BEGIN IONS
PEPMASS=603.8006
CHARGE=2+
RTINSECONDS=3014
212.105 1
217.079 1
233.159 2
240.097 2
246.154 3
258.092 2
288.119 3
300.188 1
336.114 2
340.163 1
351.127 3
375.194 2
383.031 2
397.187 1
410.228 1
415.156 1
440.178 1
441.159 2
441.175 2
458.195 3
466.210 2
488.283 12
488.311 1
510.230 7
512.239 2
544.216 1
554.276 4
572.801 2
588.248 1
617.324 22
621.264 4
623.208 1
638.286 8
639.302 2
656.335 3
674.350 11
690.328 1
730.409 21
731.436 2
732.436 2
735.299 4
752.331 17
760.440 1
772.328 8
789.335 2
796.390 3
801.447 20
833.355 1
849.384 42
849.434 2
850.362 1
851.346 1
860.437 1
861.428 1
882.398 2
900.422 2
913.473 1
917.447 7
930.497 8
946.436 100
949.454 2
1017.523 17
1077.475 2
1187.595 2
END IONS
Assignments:
510.23  y4
638.29  y5 +Q
752.33  y6 +N
849.38  y7 +P
946.44  y8 +P
917.45  b8
621.26  y5-17
735.30  y6-17
900.42  b8-17
212.11  int PN
340.16  int PNQ
First choice: LFPPNQGYDR (prob. 99%)
Modified residues: none
Formula: C55H79N15O16
Calculated mass: 1205.5829 Da
Mass error: +3.1 ppm
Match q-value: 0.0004
From protein: Dolichyl-diphosphooligosaccharide--protein glycosyltransferase subunit stt3 (stt3, O94335)
Taxon: Schizosaccharomyces pombe
Observed mass: 1205.587 Da
Further peaks fit a co-eluting peptide: STSEALELEAR/2 at m/z 603.30, with y2 246.15, y4 488.28, y5 617.32, y6 730.41, y7 801.45, y9 1017.52

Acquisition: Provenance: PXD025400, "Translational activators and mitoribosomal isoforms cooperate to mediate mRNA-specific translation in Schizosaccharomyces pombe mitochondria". Source species: Schizosaccharomyces pombe 927. Sample conditions: material: mitochondria; extract: anti-cMyc immunoprecipitate. Digest: trypsin. The instrument used was timsTOF Pro.